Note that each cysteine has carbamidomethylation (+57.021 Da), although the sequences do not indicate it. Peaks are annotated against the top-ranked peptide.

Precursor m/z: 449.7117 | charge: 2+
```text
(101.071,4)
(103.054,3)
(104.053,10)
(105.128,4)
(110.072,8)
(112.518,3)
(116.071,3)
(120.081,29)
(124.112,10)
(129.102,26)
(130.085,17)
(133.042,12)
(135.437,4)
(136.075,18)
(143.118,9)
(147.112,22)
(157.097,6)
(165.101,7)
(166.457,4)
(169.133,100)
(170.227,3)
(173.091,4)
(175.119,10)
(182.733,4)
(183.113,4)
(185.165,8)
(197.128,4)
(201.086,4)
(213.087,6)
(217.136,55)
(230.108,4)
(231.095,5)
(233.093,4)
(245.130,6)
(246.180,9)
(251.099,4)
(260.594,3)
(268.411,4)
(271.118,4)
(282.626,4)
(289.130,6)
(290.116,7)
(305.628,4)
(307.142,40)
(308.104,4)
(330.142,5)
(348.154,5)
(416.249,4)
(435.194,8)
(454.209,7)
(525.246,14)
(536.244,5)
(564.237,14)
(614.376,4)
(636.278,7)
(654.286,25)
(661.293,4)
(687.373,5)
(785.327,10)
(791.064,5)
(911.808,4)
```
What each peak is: 104.053: M immonium, 120.081: F immonium, 129.102: y1-H2O, 130.085: y1-NH3, 133.042: C(cam) immonium, 147.112: y1, 217.136: a2, 245.130: b2, 289.130: y2-H2O, 290.116: y2-NH3, 307.142: y2, 330.142: EAF-H2O internal, 348.154: EAF internal, 454.209: y3, 525.246: y4, 636.278: y5-H2O, 654.286: y5, 785.327: y6
Potential peptides:
  LMEAFCK [secure, 99%]
Intensity explained: 48%
Cleavages seen: 6 of 6
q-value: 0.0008
Protein match: SUMO family protein (DASC09_015070, A0AAV5QHB8)
Residues the ladder does not order: none

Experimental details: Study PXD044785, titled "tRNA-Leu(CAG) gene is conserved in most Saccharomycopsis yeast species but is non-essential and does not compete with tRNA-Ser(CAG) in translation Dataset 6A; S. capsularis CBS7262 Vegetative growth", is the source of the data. Derived from Saccharomycopsis capsularis. The study asks whether the conserved tRNA-Leu(CAG) gene in Saccharomycopsis yeasts causes CUG codons to be translated as leucine, particularly during sporulation. This dataset profiles the proteome of vegetatively grown S. capsularis CBS7262. One sample was analysed as a fractionated digest and as a whole cell lysate, to check CUG codon translation by mass spectrometry. The sample: strain: CBS7262; material: cells; time: vegetative growth, 3 days; medium: YPD agar. Digest: trypsin. How were the spectra acquired? On Q Exactive, using HCD.